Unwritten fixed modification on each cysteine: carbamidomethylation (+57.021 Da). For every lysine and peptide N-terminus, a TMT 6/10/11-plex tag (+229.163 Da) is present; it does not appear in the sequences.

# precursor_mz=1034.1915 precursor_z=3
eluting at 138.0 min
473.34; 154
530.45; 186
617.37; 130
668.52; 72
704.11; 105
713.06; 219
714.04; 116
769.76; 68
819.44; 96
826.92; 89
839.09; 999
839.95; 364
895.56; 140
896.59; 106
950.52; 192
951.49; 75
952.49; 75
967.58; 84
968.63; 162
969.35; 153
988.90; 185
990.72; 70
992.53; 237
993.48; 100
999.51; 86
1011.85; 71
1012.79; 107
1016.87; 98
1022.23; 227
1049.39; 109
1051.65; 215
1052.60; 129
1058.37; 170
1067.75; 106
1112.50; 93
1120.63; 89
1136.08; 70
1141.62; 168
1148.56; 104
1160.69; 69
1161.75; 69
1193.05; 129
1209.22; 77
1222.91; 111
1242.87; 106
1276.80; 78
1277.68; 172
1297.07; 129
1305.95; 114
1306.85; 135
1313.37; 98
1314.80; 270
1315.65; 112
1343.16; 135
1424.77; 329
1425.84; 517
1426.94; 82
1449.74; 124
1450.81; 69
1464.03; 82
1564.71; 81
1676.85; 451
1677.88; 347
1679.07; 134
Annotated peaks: 473.34 = y2 +PK; 530.45 = y3 +G; 617.37 = y4 +S; 819.44 = y6 +DS; 950.52 = y7 +M; 1051.65 = y8 +T; 1424.77 = y11 +PYL; 713.06 = y11 2+; 769.76 = y12 2+ +L; 826.92 = y13 2+ +N; 1148.56 = y19 2+; 992.53 = b7; 1120.63 = b8 +Q; 1449.74 = b11 +TDI; 1676.85 = b13 +NL; 839.09 = b13 2+; 969.35 = b15 2+ +PY; 1141.62 = b18 2+ +LTM; 1242.87 = b20 2+ +DS; 1314.80 = b22 2+ +SG; 951.49 = y7 isotope; 993.48 = b7 isotope; 1052.60 = y8 isotope; 1450.81 = b11 isotope; 1677.88 = b13 isotope
Match: CELSSSVQTDINLPYLTMDSSGPK, 99%
PTMs: only the fixed ones; Matched intensity: 51%; Cleavages seen: 13 of 23; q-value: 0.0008; Source protein: Stress-70 protein, mitochondrial (HSPA9, P38646); Taxon: Homo sapiens; Neutral mass: 3099.553 Da

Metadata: The sample derives from Homo sapiens. Peptides were generated by digestion with trypsin. These are CID spectra acquired on Orbitrap Fusion. Fragment masses are of low resolution, good to about 0.5 m/z.